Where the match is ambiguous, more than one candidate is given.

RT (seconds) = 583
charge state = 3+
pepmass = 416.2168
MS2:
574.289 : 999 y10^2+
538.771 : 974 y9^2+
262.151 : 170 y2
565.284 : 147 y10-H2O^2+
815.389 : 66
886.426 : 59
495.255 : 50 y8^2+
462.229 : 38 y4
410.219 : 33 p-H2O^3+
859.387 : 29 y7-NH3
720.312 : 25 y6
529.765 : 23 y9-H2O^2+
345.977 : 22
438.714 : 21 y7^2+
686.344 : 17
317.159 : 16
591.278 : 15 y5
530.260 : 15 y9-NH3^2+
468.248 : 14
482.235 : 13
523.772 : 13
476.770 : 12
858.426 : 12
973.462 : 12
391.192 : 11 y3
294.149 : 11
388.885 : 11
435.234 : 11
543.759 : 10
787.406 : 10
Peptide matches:
- VASIREEAESR - 0.99
Molecular formula: C50H87N17O20; Theoretical neutral mass: 1245.6313 Da; Error: -2.2 ppm; Cleavages seen: 9 of 10; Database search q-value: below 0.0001; From protein: Transcriptional regulator (MXAN_5814, Q1D072); Species: Myxococcus xanthus

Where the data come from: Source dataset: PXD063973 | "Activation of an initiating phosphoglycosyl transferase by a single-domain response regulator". Organism of origin: Myxococcus xanthus DK 1622. The study asks how the phosphorylated single-domain response regulator EpsW activates exopolysaccharide biosynthesis in Myxococcus xanthus. It compares whole-cell proteomes of an epsW deletion mutant and wild type, and uses MiniTurbo proximity labelling (mTurbo-EpsW versus an sfGFP-mTurbo control) in wild type, difE and difD difG mutant backgrounds to find EpsW interaction partners. Sample conditions: strain: DK1622 background; material: cells. The sample was digested using trypsin. For these measurements the instrument was Orbitrap Exploris 480 and fragmentation was done by HCD.